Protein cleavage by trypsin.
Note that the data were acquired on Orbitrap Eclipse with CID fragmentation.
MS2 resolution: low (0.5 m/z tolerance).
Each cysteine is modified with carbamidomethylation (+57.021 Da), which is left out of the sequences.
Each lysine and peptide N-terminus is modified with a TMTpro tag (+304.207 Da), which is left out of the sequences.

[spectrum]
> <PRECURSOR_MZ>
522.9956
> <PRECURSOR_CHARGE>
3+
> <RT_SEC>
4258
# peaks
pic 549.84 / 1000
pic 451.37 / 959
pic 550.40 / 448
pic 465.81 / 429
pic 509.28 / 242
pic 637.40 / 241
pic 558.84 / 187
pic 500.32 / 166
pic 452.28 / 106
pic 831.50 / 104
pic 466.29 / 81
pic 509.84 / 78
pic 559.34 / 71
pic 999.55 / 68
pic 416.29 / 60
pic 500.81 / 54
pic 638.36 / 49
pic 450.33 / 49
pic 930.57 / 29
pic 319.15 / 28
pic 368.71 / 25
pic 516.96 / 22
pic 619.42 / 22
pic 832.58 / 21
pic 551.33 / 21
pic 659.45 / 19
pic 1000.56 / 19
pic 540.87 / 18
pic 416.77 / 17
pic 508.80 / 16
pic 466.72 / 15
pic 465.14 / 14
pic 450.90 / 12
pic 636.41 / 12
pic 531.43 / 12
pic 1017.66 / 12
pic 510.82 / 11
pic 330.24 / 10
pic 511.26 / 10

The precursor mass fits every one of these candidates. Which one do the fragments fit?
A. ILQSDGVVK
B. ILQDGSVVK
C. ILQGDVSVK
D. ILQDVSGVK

Answer: C
Matched fragment ions of the b and y series: 5 for A, 7 for B, 10 for C and 5 for D.

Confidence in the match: secure
Interpreted peaks: {"y(3)++": 319.15, "y(4)++": 368.71, "b(5)++": 416.29, "y(1)": 451.37, "y(1) isotope": 452.28, "b(6)++": 465.81, "b(7)-H2O++": 500.32, "b(7)++": 509.28, "precursor-H2O+++": 516.96, "b(2)": 531.43, "b(8)-H2O++": 549.84, "y(2)": 550.40, "y(2) isotope": 551.33, "b(8)++": 558.84, "y(3)-H2O": 619.42, "y(3)": 637.40, "y(3) isotope": 638.36, "b(3)": 659.45, "b(5)": 831.50, "b(5) isotope": 832.58, "b(6)": 930.57, "b(7)-H2O": 999.55}